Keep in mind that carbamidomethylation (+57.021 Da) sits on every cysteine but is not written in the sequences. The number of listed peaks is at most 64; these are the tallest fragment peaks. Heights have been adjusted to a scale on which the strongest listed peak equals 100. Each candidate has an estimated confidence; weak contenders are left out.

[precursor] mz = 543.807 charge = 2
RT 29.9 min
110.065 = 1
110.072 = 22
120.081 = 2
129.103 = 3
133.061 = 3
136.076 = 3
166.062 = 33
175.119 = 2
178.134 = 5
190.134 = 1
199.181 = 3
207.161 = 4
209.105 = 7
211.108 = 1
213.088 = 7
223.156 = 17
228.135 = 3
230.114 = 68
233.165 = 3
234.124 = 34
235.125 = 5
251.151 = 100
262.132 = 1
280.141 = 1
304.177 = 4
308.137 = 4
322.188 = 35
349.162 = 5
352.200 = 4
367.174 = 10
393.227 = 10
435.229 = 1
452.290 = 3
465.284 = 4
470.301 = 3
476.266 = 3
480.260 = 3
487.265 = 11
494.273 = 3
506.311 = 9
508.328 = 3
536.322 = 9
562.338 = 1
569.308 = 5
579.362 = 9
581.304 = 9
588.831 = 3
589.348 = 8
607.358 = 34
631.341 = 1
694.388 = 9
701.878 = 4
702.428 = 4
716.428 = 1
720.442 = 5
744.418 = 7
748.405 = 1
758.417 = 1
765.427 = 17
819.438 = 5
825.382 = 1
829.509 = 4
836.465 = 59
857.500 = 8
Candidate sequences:
- IHAAITLHPN (prob. 0.99)
Elemental formula: C49H79N15O13
Backbone bonds with an ion: 9 of 9
Protein: Chondroitin sulfate synthase 3 (CHSY3, Q70JA7)
Protein's organism: Homo sapiens
Observed mass: 1085.599 Da
Matched peaks:
- y1, 133.061
- y2, 230.114
- y3, 367.174
- y4, 480.260
- y5, 581.304
- y6, 694.388
- y7, 765.427
- y8, 836.465
- y9^2+, 487.265
- b2, 251.151
- b3, 322.188
- b4, 393.227
- b5, 506.311
- b6, 607.358
- b7, 720.442
- b8, 857.500
- y2-NH3, 213.088
- y3-H2O, 349.162
- y7-NH3, 748.405
- y8-NH3, 819.438
- b6-H2O, 589.348
- b7-H2O, 702.428
- a2, 223.156
- a6, 579.362
- a8, 829.509
- int(HA), 209.105
- int(HAA), 280.141
- int(TLH), 352.200
- int(ITLH), 465.284
- imm. H, 110.072

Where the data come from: Organism of origin: Homo sapiens. Tandem mass spectra were obtained by HCD.